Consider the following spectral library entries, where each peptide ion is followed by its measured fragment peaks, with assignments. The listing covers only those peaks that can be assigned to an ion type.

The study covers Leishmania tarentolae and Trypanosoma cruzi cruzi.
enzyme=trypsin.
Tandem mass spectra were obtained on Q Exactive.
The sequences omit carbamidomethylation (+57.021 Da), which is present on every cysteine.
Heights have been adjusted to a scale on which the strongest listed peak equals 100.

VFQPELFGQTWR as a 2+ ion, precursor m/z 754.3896
120.081	24	imm(F)
159.092	1	imm(W)
175.118	5	y1
199.107	3	int(PE-CO)
219.149	25	a2
227.102	9	int(PE)
247.143	17	b2
276.134	12	int(FQ)
340.186	3	int(PEL)
361.198	2	y2
375.201	6	b3
462.244	3	y3
567.289	5	y9 2+
590.301	2	y4
622.314	25	y10-H2O 2+
647.324	17	y5
794.391	19	y6
907.479	12	y7
1036.512	7	y8
1116.549	3	y9-NH3
1133.572	100	y9
1261.621	4	y10
Reliability: 99%

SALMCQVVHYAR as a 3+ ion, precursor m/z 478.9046
101.071	15	imm(Q)
104.053	20	imm(M)
131.081	100	a2
133.043	15	imm(C(cam))
159.076	49	b2
175.119	19	y1
246.156	10	y2
272.159	14	b3
388.166	12	int(CQV)
405.163	8	int(LMC)
409.214	33	y3
420.136	13	int(MCQ)
428.228	8	y7-NH3 2+
508.239	14	y8-NH3 2+
516.753	51	y8 2+
519.205	9	int(MCQV)
546.278	83	y4
582.277	49	y9 2+
645.344	73	y5
744.411	53	y6
872.475	40	y7
1032.504	33	y8
Reliability: 99%